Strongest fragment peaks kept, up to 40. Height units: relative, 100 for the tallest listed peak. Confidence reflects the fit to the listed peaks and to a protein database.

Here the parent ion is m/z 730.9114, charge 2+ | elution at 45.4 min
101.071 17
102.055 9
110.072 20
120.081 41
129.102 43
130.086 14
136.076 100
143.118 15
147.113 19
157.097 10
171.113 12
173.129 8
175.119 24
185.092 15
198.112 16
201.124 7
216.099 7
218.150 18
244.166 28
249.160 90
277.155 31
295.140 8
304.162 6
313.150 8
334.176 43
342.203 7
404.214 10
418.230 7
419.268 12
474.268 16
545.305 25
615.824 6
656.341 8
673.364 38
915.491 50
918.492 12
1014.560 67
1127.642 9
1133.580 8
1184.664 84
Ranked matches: {"YIGIVK[Glutaryl]QAGLER": "90%"}
Chemical formula: C66H109N17O20
Theoretical neutral mass: 1459.8035 Da
Mass error: +3.3 ppm
Matched intensity: 67%
Backbone bonds with an ion: 9 of 11
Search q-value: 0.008
Observed mass: 1459.808 Da
What each peak is: imm Q = 101.07; imm E = 102.06; imm Y = 136.08; internal IG-CO = 143.12; internal IG = 171.11; y1 = 175.12; a2 = 249.16; b2 = 277.16; y2 = 304.16; b3 = 334.18; internal VK[Glutaryl] = 342.20; y4 = 474.27; y5 = 545.31; y6-NH3 = 656.34; y6 = 673.36; y7 = 915.49; y8 = 1014.56; y9 = 1127.64; y10 = 1184.66

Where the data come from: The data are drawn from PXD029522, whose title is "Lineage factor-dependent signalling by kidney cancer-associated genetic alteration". The material is from Homo sapiens. Experimental condition: material: cells; health: clear cell renal cell carcinoma; treatment: anti-PAX8 pull-down. Proteolysis was carried out with trypsin. Instrument: Q Exactive; fragmentation: HCD.